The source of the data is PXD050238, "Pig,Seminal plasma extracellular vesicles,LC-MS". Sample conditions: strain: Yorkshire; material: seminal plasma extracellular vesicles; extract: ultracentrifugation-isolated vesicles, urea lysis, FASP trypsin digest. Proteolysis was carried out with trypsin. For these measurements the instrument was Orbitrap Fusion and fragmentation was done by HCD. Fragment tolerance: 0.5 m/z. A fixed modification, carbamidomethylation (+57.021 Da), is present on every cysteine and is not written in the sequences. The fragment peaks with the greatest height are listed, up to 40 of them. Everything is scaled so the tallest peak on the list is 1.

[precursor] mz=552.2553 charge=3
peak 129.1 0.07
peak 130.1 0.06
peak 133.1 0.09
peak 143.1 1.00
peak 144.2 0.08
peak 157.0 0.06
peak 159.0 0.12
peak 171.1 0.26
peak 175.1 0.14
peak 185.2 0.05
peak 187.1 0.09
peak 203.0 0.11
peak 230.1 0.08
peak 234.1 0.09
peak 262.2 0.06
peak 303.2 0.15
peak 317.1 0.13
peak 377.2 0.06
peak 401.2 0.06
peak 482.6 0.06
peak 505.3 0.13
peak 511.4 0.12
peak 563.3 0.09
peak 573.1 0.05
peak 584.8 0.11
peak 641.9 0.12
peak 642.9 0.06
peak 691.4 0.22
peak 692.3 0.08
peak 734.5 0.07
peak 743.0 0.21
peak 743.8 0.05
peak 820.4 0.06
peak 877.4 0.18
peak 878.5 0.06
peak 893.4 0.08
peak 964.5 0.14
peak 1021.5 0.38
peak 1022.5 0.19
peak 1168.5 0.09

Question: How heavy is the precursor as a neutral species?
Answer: Multiplying (m/z − 1.00728) by 3 gives a neutral mass of 1653.744 Da.

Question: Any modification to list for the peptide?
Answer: No modification to report.

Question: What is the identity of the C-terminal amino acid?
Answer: Lysine, i.e. K.

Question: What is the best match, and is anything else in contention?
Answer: AVSDNFGSGEWSDRK
Estimated confidence: 99%

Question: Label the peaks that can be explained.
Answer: y(1)-H2O at 129.1; a(2) at 143.1; W immonium at 159.0; b(2) at 171.1; b(4)++ at 187.1; a(3) at 230.1; y(2) at 303.2; y(3)-NH3 at 401.2; y(4) at 505.3; y(9)++ at 511.4; y(10)++ at 584.8; y(11)++ at 641.9; y(5) at 691.4; y(5) iso1 at 692.3; y(13)++ at 743.0; y(6) at 820.4; y(7) at 877.4; y(7) iso1 at 878.5; y(8) or b(10) at 964.5; y(9) at 1021.5; y(9) iso1 at 1022.5; y(10) at 1168.5

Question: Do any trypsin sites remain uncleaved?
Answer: Count: 1. Location: after R14.

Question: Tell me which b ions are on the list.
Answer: b2 and b4.

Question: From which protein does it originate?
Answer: Transmembrane BAX inhibitor motif containing 1 (TMBIM1, A0A8D1J0F0), residues 75 to 89; number of other genes with the same peptide: 4.

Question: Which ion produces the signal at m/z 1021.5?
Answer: The ion y(9) accounts for m/z 1021.5: the last 9 residues (GSGEWSDRK), charge 1+.